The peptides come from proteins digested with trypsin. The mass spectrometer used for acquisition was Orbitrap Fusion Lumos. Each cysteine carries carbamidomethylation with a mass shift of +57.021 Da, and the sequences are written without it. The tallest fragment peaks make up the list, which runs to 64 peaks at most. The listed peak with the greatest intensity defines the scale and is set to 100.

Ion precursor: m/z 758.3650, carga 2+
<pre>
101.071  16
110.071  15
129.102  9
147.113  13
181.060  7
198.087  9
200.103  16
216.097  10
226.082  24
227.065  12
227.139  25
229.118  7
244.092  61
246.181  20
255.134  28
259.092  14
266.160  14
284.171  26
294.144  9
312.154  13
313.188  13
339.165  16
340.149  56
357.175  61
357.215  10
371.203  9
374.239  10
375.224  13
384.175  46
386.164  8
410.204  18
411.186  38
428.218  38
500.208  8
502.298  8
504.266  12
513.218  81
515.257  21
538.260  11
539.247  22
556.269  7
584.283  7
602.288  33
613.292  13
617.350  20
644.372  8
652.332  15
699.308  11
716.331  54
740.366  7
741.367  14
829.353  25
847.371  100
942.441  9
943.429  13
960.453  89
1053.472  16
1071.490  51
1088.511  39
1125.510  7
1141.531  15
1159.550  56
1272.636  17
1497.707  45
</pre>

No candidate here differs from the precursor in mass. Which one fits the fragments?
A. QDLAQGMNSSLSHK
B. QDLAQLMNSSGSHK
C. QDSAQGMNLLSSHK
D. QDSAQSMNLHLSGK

B, i.e. QDLAQLMNSSGSHK. b and y ions matched: 12 for A, 15 for B, 5 for C and 4 for D.

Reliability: very strong
Explained peaks: a1 = 101.071; imm(H) = 110.071; y1-H2O = 129.102; y1 = 147.113; AQ internal = 200.103; a2 = 216.097; b2-H2O = 226.082; b2-NH3 = 227.065; DL internal = 229.118; b2 = 244.092; y2-H2O = 266.160; y2 = 284.171; LAQ internal = 313.188; b3-H2O = 339.165; b3-NH3 = 340.149; b3 = 357.175; y3 = 371.203; b4-H2O = 410.204; b4-NH3 = 411.186; b4 = 428.218; y5 = 515.257; b5-H2O = 538.260; b5-NH3 = 539.247; b5 = 556.269; y6-H2O = 584.283; y6 = 602.288; b6-NH3 = 652.332; y7-NH3 = 699.308; y7 = 716.331; y8-H2O = 829.353; y8 = 847.371; y9-H2O = 942.441; y9-NH3 = 943.429; y9 = 960.453; b10 = 1088.511; y11-H2O = 1141.531; y11 = 1159.550; y12 = 1272.636